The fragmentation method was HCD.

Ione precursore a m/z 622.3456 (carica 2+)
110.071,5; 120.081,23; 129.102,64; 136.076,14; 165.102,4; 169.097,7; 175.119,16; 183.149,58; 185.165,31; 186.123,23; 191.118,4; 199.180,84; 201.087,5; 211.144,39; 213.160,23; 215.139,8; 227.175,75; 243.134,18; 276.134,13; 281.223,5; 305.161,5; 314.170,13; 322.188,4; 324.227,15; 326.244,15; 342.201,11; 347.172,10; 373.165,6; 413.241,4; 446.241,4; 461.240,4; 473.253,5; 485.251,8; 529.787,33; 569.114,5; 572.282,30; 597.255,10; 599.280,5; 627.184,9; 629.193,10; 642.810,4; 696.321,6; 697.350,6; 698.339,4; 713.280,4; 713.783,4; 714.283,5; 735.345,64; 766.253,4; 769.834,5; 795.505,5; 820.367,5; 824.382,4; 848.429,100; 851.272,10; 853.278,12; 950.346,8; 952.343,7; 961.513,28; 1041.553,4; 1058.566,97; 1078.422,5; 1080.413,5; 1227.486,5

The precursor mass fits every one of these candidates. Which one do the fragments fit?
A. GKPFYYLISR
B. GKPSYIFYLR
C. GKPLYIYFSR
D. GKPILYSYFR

Candidate D, GKPILYSYFR. Matched fragment ions of the b and y series: 5 for A, 5 for B, 7 for C and 10 for D.

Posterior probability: 0.99
Matched peaks: [(848.43, "y6"), (1058.57, "y8"), (199.18, "int(IL-CO)"), (227.18, "int(IL)"), (735.35, "y5"), (183.15, "int(PI-CO)"), (211.14, "int(PI)"), (529.79, "y8 2+"), (572.28, "y4"), (961.51, "y7"), (186.12, "b2"), (120.08, "imm(F)"), (175.12, "y1"), (324.23, "int(PIL)"), (136.08, "imm(Y)"), (485.25, "y3"), (169.10, "b2-NH3"), (305.16, "y2-NH3"), (322.19, "y2")]